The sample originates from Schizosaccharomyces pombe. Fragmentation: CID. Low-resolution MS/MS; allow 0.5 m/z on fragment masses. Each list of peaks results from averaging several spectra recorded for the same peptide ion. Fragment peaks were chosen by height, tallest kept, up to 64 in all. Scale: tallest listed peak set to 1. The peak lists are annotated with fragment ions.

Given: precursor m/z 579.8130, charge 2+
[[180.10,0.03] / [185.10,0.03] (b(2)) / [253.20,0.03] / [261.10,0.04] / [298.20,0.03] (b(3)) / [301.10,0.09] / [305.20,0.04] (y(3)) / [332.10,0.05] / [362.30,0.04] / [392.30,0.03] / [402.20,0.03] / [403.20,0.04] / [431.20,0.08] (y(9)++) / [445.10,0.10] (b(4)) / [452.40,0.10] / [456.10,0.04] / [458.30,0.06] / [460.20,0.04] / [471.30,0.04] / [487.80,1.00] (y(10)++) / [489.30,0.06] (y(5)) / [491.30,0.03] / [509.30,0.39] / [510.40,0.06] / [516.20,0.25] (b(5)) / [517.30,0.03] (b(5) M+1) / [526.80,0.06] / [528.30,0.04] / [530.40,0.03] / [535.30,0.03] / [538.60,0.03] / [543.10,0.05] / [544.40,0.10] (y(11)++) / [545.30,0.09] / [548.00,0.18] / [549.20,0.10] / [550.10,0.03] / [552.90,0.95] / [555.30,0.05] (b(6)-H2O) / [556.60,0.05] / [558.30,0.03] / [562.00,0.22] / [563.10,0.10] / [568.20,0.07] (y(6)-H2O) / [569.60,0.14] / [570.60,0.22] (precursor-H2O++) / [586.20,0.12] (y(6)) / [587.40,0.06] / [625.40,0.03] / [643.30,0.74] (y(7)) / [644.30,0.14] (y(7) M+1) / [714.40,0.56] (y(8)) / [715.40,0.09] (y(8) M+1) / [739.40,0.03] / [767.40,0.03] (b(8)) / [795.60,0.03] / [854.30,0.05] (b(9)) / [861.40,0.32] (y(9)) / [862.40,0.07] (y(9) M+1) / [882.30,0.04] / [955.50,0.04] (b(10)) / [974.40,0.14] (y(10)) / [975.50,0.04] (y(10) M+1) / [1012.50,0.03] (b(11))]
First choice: AILM[+15.9949]AGPPSTGK
P(correct): 0.99
Elemental formula: C50H87N13O16S; Calculated monoisotopic mass: 1157.6114 Da; Bonds covered: 11 of 11; Taxon: Schizosaccharomyces pombe; Residues the ladder does not order: none